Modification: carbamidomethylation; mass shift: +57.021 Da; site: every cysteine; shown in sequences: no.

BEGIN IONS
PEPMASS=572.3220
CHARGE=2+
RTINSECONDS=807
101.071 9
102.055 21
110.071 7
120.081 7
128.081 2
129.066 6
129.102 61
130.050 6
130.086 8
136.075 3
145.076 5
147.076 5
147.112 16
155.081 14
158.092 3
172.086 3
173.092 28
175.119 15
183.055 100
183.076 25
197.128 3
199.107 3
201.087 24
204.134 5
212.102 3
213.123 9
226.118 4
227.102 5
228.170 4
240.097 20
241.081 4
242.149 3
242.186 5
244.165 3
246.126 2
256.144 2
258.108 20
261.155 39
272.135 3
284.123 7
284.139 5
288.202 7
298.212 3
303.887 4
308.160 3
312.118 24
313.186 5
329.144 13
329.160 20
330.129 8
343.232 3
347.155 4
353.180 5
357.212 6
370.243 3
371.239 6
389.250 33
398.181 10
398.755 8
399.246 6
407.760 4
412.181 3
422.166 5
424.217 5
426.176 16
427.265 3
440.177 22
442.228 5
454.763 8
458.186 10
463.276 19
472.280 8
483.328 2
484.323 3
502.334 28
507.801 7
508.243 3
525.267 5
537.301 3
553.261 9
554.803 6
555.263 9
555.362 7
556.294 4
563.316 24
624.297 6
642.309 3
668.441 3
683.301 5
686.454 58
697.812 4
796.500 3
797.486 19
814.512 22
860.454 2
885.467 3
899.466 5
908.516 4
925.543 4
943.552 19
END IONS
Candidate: EAEQLALKGGK (toss-up); else EAEQIALKGGK (toss-up)
Annotation for the first candidate: {"147.11": "y1", "204.13": "y2", "261.16": "y3", "389.25": "y4", "502.33": "y5", "686.45": "y7", "814.51": "y8", "407.76": "y8++", "943.55": "y9", "472.28": "y9++", "507.80": "y10++", "201.09": "b2", "330.13": "b3", "458.19": "b4", "642.31": "b6", "129.10": "y1-H2O", "130.09": "y1-NH3", "371.24": "y4-H2O", "797.49": "y8-NH3", "399.25": "y8-NH3++", "925.54": "y9-H2O", "463.28": "y9-H2O++", "183.08": "b2-H2O", "312.12": "b3-H2O", "440.18": "b4-H2O", "553.26": "b5-H2O", "624.30": "b6-H2O", "102.06": "a1", "173.09": "a2", "563.32": "prec-H2O++", "240.10": "EQ-H2O internal", "242.15": "QL internal", "242.19": "LK internal", "258.11": "EQ internal", "298.21": "LAL internal", "313.19": "QLA internal", "329.14": "AEQ internal", "370.24": "ALKG internal", "442.23": "AEQL internal", "101.07": "imm(Q)"}

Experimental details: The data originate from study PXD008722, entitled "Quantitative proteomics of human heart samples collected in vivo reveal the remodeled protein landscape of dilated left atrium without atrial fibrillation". The analysed material came from Homo sapiens. Conditions of this sample: material: right atrium biopsy; clinical group: mitral valve regurgitation; fraction: 3. Protein cleavage by trypsin. The mass spectrometer used was Q Exactive, with HCD as the fragmentation method.